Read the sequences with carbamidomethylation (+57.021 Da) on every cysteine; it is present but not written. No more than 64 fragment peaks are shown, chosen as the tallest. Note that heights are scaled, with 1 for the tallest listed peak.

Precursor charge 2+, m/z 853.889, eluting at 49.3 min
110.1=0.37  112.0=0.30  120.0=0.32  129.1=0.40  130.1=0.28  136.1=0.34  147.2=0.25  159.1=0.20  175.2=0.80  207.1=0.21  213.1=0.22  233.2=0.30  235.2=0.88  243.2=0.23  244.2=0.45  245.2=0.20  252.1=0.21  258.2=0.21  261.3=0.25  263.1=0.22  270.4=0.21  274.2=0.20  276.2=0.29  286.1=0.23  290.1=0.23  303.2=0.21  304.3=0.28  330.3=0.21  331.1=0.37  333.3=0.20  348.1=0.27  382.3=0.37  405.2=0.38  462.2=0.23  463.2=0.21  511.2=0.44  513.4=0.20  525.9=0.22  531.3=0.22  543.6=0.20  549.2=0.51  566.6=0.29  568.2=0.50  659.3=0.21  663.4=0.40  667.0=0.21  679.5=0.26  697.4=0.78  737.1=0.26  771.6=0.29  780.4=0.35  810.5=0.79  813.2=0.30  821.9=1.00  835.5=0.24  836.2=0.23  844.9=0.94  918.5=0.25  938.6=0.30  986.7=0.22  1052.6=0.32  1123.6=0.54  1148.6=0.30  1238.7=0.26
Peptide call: M(+15.99)SFSDANKIEYTER
Estimated confidence: 0.99
Close rivals: nothing close
Mods: oxidation on M1 | Monoisotopic mass: 1705.7618 Da | Explained intensity: 42% | Cleavages seen: 13 of 13 | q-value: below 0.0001 | Observed mass: 1705.763 Da
Identified fragments: 844.9 [prec-18^2]; 235.2 [b2]; 175.2 [y1]; 810.5 [y6]; 697.4 [y5]; 1123.6 [y9]; 568.2 [y4]; 663.4 [y11^2]; 405.2 [y3]; 382.3 [b3]; 780.4 [y13^2]; 136.1 [immonium Y]; 1052.6 [y8]; 938.6 [y7]; 771.6 [y13-18^2]; 304.3 [y2]; 737.1 [y12^2]; 1238.7 [y10]; 207.1 [a2]

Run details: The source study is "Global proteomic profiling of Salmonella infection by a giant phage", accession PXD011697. This one is from Salmonella phage SPN3US. Experimental condition: material: cells; medium: M9CA medium with glucose. The proteins had been digested by trypsin. MS used: Orbitrap Fusion Lumos. MS2 resolution: low (0.5 m/z tolerance).